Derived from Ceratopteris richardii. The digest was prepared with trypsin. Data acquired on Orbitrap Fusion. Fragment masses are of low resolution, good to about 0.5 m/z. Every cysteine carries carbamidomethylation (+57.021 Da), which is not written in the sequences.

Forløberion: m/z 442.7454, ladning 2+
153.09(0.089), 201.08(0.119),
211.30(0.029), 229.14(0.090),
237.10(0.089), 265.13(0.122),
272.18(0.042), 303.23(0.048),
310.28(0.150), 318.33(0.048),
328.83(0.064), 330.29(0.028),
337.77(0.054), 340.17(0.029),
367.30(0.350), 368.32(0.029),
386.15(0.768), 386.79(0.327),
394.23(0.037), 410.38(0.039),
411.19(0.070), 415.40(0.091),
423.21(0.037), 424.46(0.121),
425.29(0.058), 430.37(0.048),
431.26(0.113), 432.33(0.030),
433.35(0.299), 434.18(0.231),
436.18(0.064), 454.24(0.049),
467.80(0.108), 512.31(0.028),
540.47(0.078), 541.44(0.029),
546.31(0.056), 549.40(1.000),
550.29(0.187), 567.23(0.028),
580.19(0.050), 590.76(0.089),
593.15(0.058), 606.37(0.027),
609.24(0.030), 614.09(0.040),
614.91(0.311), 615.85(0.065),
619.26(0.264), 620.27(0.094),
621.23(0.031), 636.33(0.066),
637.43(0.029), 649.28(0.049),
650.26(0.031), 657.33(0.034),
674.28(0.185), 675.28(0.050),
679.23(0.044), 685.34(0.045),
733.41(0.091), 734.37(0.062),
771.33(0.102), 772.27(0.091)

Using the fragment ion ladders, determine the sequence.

Precursor m/z 442.7454 at 2+ works out to 883.476 Da neutral mass.

The y series is read from the C-terminus and starts from water plus a proton (19.018):
y(n) 318.33: +299.31 = perhaps L/I + W (order unknown)
y(n) 431.26: +112.93 = L/I
y(n) 546.31: +115.05 = D
y(n) 674.28: +127.97 = K/Q
y(n) 771.33: +97.05 = P
The last y ion falls 113.15 short of MH+, which corresponds to L/I

b fragments, read from the N-terminus, starting with one proton (1.007):
b(n) 454.24: +453.23 = an unassigned stretch
b(n) 567.23: +112.99 = L/I
Step from the final b ion to the whole peptide (MH+ - H2O): 299.24 = perhaps L/I + W (order unknown)

So far the sequence reads LP(K/Q)DL[299.31 Da], with masses in place of the unread parts. L = Leu or Ile.

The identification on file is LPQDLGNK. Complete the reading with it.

299.31: GNK, 299.159 by calculation
The peptide's calculated mass is 883.476 Da.

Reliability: confident, 99%
Peak annotations:
318.33,y3
431.26,y4
546.31,y5
674.28,y6
771.33,y7
386.15,y7^2
454.24,b4
567.23,b5
657.33,y6-NH3
436.18,b4-H2O
549.40,b5-H2O
606.37,b6-H2O
432.33,y4 13C
550.29,b5-H2O 13C
675.28,y6 13C